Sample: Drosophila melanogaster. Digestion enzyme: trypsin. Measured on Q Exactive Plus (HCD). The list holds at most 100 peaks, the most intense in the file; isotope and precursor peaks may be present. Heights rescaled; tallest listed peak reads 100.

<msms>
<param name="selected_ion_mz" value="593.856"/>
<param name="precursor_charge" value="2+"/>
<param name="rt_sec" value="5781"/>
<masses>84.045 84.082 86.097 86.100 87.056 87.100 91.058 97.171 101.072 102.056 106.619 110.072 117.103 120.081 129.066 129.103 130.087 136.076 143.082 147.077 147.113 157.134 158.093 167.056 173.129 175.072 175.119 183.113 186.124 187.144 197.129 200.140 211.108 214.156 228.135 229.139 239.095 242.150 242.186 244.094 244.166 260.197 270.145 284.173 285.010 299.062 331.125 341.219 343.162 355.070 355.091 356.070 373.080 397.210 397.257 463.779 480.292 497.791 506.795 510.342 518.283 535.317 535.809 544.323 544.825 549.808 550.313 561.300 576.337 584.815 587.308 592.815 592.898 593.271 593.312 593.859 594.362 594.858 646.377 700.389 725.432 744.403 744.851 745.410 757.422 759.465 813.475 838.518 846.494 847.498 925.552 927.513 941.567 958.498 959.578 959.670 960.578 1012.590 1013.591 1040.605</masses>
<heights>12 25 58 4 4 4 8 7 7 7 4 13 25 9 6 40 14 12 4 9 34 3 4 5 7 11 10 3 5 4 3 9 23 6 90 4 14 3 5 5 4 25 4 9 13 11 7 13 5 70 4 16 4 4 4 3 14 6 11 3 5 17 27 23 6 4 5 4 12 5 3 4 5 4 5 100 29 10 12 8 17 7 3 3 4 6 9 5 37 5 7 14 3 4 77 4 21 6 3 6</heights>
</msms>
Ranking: {"VQLSLKEEIK": "firm, 99%"}
Formula: C53H95N13O17 | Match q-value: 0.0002 | Source protein: Eukaryotic translation initiation factor 4G2, isoform A (eIF4G2, Q9VCH1) | Location: 1233-1242 | Species: Drosophila melanogaster | Neutral mass: 1185.697 Da
Peaks accounted for:
mz,ion
84.05,E-H2O immonium
84.08,K-NH3 immonium
86.10,L/I immonium
87.10,L/I immonium isotope
101.07,Q immonium
102.06,E immonium
129.10,y1-H2O
130.09,y1-NH3
147.11,y1
200.14,a2
211.11,b2-NH3
214.16,int QL-CO
228.14,b2
229.14,b2 isotope
242.15,int QL
242.19,y2-H2O
260.20,y2
341.22,b3
480.29,y8(2+)
518.28,y4
535.32,y9-H2O(2+)
535.81,y9-NH3(2+)
544.32,y9(2+)
544.83,y9(2+) isotope
593.86,precursor(2+)
594.36,precursor(2+) isotope
646.38,y5
759.47,y6
846.49,y7
847.50,y7 isotope
927.51,b8
941.57,y8-H2O
959.58,y8
960.58,y8 isotope
1040.61,b9